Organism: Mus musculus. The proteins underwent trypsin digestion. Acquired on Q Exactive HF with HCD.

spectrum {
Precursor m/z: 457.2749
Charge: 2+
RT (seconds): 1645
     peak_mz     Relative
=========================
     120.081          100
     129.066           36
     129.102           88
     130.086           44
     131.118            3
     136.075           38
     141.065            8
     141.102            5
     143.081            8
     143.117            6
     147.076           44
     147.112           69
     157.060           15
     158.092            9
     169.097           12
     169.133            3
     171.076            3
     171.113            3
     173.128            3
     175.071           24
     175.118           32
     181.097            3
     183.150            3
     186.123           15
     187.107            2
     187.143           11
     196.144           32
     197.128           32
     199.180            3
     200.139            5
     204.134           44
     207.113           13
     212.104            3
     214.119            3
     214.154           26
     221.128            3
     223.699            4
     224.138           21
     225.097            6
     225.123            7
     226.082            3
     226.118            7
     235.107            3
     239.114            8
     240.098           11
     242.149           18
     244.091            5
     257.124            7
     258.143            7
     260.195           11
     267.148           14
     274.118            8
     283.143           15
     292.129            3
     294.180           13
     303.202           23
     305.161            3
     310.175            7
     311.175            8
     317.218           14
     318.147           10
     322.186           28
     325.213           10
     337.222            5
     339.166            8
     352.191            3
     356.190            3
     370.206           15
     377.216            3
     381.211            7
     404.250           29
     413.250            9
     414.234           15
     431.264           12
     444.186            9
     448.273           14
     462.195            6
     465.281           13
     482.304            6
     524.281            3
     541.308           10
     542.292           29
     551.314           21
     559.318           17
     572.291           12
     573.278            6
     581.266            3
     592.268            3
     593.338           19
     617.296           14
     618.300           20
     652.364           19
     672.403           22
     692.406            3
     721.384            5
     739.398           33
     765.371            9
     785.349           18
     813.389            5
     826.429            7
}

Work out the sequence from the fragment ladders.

The precursor is at m/z 457.2749, its charge is 2+, and its neutral mass is 912.535 Da.

y ladder (C-terminus first), start = water + proton (19.018):
y1 147.112: +128.094 = K
y2 204.134: +57.022 = G
y3 303.202: +99.068 = V
y4 431.264: +128.062 = Q
y5 559.318: +128.054 = Q
y6 672.403: +113.085 = L/I
The gap from the last y ion to the whole peptide (MH+) is 241.14, which corresponds to a gap that may be L/I + Q (this step gives no order)

Combined: [241.14]LQQVGK. These steps give only the mass of each gap. Any L could be I.

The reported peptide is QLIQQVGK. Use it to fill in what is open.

Gap 241.14 -> QL (241.143)
Calculated mass 912.539 Da; observed 912.535 Da.

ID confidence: 99%
Fragment ions: y1 (147.11) | y2 (204.13) | y3 (303.20) | y4 (431.26) | y5 (559.32) | y6 (672.40) | b2 (242.15) | y1-H2O (129.10) | y1-NH3 (130.09) | y2-H2O (186.12) | y2-NH3 (187.11) | y4-H2O (413.25) | y4-NH3 (414.23) | y5-NH3 (542.29) | b2-H2O (224.14) | b2-NH3 (225.12) | b3-H2O (337.22) | b4-H2O (465.28) | b5-H2O (593.34) | b6-H2O (692.41) | a2 (214.15) | precursor-H2O++ (448.27) | internal-QQV (356.19) | internal-IQQ (370.21)